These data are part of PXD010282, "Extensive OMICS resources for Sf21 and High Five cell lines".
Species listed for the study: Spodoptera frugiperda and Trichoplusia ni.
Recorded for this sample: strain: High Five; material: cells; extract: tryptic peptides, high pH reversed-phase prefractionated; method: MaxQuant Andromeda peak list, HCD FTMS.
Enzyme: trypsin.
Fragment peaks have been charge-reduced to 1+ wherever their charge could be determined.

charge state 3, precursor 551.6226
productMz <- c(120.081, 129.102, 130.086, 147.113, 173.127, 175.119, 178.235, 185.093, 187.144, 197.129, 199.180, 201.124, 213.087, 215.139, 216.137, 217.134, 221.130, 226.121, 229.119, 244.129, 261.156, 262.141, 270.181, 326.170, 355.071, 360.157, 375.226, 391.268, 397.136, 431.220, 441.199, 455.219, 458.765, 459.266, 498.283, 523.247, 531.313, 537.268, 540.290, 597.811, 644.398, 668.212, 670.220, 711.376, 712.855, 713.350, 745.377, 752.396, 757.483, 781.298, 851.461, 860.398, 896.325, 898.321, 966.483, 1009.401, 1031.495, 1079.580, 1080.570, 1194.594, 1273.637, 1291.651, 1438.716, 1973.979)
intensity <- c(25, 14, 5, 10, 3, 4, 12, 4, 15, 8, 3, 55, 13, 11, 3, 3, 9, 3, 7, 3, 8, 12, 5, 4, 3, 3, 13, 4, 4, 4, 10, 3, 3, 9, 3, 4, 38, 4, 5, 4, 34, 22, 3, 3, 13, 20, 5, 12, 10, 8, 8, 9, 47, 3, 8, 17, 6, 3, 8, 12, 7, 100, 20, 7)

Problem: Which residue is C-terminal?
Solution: K, lysine.

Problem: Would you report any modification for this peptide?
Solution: None to report.

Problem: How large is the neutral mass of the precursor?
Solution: The calculation (m/z − 1.00728) × 3 returns 1651.846 Da.

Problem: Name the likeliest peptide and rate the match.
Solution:
* LTFPDLDVSKFENK (confidence 0.99)

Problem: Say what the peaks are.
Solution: 120.081 -> imm. F; 129.102 -> y1-H2O; 130.086 -> y1-NH3; 147.113 -> y1; 187.144 -> a2; 197.129 -> b2-H2O; 215.139 -> b2; 244.129 -> y2-NH3; 261.156 -> y2; 326.170 -> int. PDL; 360.157 -> int. FPD; 431.220 -> y11³⁺; 441.199 -> int. PDLD; 459.266 -> b4; 537.268 -> y4; 540.290 -> y9²⁺; 597.811 -> y10²⁺; 752.396 -> y6; 851.461 -> y7; 966.483 -> y8; 1079.580 -> y9; 1194.594 -> y10; 1273.637 -> y11-H2O; 1291.651 -> y11; 1438.716 -> y12